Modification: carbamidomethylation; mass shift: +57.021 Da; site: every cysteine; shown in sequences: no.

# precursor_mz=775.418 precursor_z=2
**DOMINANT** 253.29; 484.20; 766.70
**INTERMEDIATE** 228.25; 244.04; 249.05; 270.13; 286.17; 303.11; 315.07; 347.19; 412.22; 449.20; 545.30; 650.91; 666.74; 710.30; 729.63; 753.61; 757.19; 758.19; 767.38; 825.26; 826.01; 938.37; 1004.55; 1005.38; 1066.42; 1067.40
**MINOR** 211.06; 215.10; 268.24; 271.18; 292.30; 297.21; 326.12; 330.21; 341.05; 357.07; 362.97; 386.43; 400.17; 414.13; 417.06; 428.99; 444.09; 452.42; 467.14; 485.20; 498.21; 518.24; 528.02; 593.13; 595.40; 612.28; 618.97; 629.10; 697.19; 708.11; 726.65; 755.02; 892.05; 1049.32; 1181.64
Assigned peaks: 303.11 [y2], 417.06 [y3], 518.24 [y4], 825.26 [y6], 938.37 [y7], 1066.42 [y8], 270.13 [b2], 484.20 [b4], 612.28 [b5], 400.17 [y3-NH3], 467.14 [b4-NH3], 766.70 [parent-H2O^2], 485.20 [b4+i], 1067.40 [y8+i]
What it could be:
1. LRVDQICFTNKR 0.99
Modifications: only the fixed ones | Monoisotopic mass: 1548.8195 Da | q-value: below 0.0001 | From protein: Uncharacterized protein YozO (yozO, O31847) | Position in protein: 31-42 | Species: Bacillus subtilis

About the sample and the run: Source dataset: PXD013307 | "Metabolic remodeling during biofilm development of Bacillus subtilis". This sample is of Bacillus subtilis subsp. subtilis NCIB 3610 = ATCC 6051 = DSM 10 origin. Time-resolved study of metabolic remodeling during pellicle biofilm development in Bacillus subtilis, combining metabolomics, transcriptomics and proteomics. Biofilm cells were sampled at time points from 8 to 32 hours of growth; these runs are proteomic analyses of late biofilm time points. Recorded for this sample: strain: NCIB 3610; material: pellicle biofilm cells; time: 32 h. Protease: trypsin. Method used for fragmentation: HCD. Fragment masses are of low resolution, good to about 0.5 m/z.